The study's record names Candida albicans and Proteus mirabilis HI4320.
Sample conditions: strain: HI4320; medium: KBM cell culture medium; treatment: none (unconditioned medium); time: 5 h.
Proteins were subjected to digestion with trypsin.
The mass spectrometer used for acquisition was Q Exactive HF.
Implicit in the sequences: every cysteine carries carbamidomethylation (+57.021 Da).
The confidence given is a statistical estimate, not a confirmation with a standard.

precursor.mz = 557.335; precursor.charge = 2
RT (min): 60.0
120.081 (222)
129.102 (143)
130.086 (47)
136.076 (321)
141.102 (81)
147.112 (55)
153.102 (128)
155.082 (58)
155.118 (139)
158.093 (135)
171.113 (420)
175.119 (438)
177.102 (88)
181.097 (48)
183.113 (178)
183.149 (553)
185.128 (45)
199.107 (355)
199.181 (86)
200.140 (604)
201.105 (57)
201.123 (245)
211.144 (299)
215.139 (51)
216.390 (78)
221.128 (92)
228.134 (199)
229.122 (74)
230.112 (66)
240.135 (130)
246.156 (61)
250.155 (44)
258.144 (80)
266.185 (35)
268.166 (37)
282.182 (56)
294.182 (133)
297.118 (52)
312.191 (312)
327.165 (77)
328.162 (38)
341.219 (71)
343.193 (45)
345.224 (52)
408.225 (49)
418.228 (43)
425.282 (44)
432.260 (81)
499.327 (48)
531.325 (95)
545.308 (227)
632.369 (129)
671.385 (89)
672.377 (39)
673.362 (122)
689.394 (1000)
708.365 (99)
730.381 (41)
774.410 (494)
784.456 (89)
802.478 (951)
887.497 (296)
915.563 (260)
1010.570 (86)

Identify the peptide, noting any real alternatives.
TPILGTVSVAR
Match probability: 99%

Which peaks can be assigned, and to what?
y1 (175.12), y2 (246.16), y3 (345.22), y4 (432.26), y5 (531.33), y6 (632.37), y7 (689.39), y8 (802.48), y9 (915.56), b2 (199.11), b3 (312.19), y1-NH3 (158.09), y7-H2O (671.39), b2-H2O (181.10), b3-H2O (294.18), a2 (171.11), internal TV-H2O (183.11), internal PI-CO (183.15), internal TV (201.12), internal PI (211.14), internal GTV-H2O (240.14), internal GTV (258.14)
Probable co-eluting peptide: NLITQLQER [z=2] - b2 (228.13), b3 (341.22), y4 (545.31), y5 (673.36), y6 (774.41), y7 (887.50)